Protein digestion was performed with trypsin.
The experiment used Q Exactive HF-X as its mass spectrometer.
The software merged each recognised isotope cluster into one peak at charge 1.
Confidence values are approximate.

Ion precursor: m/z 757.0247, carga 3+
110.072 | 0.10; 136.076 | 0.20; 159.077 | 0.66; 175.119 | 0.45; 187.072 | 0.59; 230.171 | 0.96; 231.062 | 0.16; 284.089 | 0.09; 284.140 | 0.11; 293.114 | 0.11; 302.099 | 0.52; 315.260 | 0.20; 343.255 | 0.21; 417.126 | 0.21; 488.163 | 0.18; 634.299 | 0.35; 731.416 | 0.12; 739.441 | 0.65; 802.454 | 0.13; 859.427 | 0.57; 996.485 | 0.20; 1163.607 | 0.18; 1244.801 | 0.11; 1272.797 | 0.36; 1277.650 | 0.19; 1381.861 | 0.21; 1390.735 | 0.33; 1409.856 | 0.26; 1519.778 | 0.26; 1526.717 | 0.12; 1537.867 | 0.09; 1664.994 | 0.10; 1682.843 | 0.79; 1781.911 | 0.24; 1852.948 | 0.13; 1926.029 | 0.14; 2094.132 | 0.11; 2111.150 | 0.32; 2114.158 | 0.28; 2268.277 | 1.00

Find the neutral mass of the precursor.
2268.052 Da; that is (m/z − 1.00728) times 3.

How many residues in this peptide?
Residues: 18.

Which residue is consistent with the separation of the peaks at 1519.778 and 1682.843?
Difference 163.065, in line with tyrosine (Y) (residue mass 163.063).

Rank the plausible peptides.
DADDAVYELNGK[+229.1629]DLC[+57.0215]GER
Confidence: 99%

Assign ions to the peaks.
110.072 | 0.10 [none]; 136.076 | 0.20 [imm(Y)]; 159.077 | 0.66 [a2]; 175.119 | 0.45 [y1]; 187.072 | 0.59 [b2]; 230.171 | 0.96 [tag ion]; 231.062 | 0.16 [DD internal]; 284.089 | 0.09 [b3-H2O]; 284.140 | 0.11 [none]; 293.114 | 0.11 [YE internal]; 302.099 | 0.52 [b3]; 315.260 | 0.20 [none]; 343.255 | 0.21 [none]; 417.126 | 0.21 [b4]; 488.163 | 0.18 [b5]; 634.299 | 0.35 [y5]; 731.416 | 0.12 [none]; 739.441 | 0.65 [none]; 802.454 | 0.13 [none]; 859.427 | 0.57 [none]; 996.485 | 0.20 [none]; 1163.607 | 0.18 [y8]; 1244.801 | 0.11 [none]; 1272.797 | 0.36 [none]; 1277.650 | 0.19 [y9]; 1381.861 | 0.21 [none]; 1390.735 | 0.33 [y10]; 1409.856 | 0.26 [none]; 1519.778 | 0.26 [y11]; 1526.717 | 0.12 [none]; 1537.867 | 0.09 [none]; 1664.994 | 0.10 [none]; 1682.843 | 0.79 [y12]; 1781.911 | 0.24 [y13]; 1852.948 | 0.13 [y14]; 1926.029 | 0.14 [none]; 2094.132 | 0.11 [none]; 2111.150 | 0.32 [none]; 2114.158 | 0.28 [none]; 2268.277 | 1.00 [none]

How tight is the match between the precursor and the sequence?
The m/z calculates to 757.0250, so the error is -0.4 ppm.

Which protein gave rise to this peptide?
Serine/arginine-rich splicing factor 4 (SRSF4, Q08170), residues 47 to 64.

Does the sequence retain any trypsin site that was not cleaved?
After K12; 1 in total.